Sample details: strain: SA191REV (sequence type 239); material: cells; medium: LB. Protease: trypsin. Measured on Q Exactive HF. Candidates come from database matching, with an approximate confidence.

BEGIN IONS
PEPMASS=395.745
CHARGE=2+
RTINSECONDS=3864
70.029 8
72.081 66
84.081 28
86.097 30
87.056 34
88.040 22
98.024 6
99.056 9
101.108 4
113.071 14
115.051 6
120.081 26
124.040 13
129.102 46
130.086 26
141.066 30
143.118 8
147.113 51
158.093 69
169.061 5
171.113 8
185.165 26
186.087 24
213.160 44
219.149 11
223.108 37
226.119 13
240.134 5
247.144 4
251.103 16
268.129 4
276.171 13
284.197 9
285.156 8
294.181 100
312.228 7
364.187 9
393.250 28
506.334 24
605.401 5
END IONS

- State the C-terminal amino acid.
  K, lysine.

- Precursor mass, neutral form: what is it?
  789.475 Da [(m/z − 1.00728) × 2].

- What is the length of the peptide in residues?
  7 residues.

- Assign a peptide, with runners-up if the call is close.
  NAVVLFK (confidence 90%)

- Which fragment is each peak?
  imm(V)	72.081
imm(K-NH3)	84.081
imm(L/I)	86.097
a1	87.056
imm(K)	101.108
imm(F)	120.081
y1-H2O	129.102
y1-NH3	130.086
int AV-CO	143.118
y1	147.113
a2	158.093
b2-NH3	169.061
int AV	171.113
int VL-CO	185.165
b2	186.087
int VL	213.160
b3-NH3	268.129
y2-H2O	276.171
b3	285.156
y2	294.181
int VVL	312.228
y4	506.334
y5	605.401

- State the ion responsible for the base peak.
  The ion at m/z 294.181 is y2, corresponding to the last 2 residues (FK), charge 1+.

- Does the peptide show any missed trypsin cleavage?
  Missed cleavages: none.